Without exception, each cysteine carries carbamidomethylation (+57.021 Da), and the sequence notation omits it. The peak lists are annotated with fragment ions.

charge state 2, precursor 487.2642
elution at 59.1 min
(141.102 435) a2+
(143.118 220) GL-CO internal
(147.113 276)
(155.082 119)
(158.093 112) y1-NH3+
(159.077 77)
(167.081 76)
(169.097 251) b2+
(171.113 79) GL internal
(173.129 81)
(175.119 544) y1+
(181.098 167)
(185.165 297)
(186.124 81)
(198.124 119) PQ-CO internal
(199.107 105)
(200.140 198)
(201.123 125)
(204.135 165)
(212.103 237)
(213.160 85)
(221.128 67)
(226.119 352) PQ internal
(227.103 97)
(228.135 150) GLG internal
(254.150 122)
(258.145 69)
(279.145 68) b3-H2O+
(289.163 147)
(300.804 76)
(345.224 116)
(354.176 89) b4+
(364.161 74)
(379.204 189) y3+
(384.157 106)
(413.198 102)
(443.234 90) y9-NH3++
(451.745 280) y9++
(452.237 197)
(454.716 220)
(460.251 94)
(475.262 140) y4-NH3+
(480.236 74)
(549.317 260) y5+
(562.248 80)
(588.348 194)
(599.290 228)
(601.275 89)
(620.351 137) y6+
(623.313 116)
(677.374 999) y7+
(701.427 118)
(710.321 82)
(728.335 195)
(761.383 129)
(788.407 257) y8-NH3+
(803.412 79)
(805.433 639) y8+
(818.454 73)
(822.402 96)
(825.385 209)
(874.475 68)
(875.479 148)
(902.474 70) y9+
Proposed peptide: APQGAGLGFR, almost certain
Chemical formula: C43H68N14O12 | Backbone bonds with an ion: 7 of 9 | Species: Rattus norvegicus | Measured neutral mass: 972.514 Da | Specificity: one end was not made by the enzyme

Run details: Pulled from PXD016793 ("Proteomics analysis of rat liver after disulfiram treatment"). Sample organism: Rattus norvegicus. Sample details: strain: Sprague-Dawley; material: liver; treatment: disulfiram; dose: 100 mg/kg body weight; medium: standard diet; time: 12 weeks. The digesting enzyme was trypsin. Data were collected with HCD fragmentation on Q Exactive.